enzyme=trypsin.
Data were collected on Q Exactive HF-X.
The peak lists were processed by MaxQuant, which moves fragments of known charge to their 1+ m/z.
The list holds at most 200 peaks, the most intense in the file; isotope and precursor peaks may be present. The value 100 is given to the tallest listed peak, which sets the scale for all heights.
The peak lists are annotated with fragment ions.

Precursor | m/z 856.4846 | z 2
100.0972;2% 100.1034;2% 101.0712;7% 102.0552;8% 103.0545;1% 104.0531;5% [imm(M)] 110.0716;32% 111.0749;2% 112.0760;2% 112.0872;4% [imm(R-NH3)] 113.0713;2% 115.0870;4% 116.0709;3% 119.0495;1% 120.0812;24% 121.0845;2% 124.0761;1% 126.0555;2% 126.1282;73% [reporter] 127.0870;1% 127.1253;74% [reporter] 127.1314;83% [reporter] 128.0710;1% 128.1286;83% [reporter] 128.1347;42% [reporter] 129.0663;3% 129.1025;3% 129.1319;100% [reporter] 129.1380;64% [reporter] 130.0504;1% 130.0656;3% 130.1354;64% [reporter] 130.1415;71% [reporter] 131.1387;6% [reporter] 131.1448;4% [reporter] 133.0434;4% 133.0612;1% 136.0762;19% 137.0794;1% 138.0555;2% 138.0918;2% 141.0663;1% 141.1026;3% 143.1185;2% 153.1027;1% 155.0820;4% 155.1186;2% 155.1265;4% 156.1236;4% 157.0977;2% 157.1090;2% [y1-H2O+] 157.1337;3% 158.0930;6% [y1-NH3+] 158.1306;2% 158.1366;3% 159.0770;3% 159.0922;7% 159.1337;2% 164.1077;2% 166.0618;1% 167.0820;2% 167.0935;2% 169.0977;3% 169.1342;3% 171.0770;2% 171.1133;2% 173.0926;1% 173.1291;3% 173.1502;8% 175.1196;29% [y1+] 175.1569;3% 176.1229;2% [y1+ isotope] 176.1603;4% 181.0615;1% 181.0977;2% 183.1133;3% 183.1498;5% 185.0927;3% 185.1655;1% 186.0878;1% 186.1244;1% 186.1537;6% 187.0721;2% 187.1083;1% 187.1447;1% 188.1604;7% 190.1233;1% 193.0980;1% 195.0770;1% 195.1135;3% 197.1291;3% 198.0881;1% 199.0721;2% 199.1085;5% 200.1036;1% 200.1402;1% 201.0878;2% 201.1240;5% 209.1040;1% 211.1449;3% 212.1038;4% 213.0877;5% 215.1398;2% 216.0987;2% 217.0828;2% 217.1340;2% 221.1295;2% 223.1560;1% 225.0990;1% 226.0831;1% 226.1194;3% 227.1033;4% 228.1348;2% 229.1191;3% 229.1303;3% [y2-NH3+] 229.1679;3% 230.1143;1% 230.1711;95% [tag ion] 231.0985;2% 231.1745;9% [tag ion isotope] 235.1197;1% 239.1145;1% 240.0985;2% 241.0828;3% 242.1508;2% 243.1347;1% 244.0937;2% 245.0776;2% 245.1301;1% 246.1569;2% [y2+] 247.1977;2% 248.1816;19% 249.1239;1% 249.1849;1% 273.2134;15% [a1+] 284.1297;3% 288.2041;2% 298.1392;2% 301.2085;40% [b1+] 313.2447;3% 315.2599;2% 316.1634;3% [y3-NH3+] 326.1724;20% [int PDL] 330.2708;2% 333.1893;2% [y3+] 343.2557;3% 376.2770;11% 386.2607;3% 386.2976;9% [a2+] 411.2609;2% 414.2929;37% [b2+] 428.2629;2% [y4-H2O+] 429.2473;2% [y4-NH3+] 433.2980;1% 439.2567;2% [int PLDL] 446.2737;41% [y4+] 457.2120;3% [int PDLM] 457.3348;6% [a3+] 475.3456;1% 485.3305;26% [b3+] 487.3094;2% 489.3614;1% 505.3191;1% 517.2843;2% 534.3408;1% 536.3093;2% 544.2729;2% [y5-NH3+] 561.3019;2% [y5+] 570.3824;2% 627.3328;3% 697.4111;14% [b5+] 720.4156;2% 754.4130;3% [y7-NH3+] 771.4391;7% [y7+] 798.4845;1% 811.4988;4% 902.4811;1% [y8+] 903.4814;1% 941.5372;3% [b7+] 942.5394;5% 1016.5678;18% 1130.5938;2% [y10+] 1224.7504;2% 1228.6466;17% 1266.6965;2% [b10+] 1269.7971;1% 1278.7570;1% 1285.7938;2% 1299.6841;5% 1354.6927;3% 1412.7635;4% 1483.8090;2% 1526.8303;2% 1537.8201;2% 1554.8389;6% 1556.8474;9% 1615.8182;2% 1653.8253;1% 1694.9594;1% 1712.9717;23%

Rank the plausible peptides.
#1 [TMT6plex]-ALAPDLMPLDLSAR	high

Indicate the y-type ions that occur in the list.
y1, y2, y3, y4, y5, y7, y8 and y10.

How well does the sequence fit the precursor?
That is an error of +0.3 ppm, since the calculated m/z is 856.4843.

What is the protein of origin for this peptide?
Zinc finger protein 516 (ZNF516, Q92618), residues 725 to 738.

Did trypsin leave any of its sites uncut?
Missed sites: 0.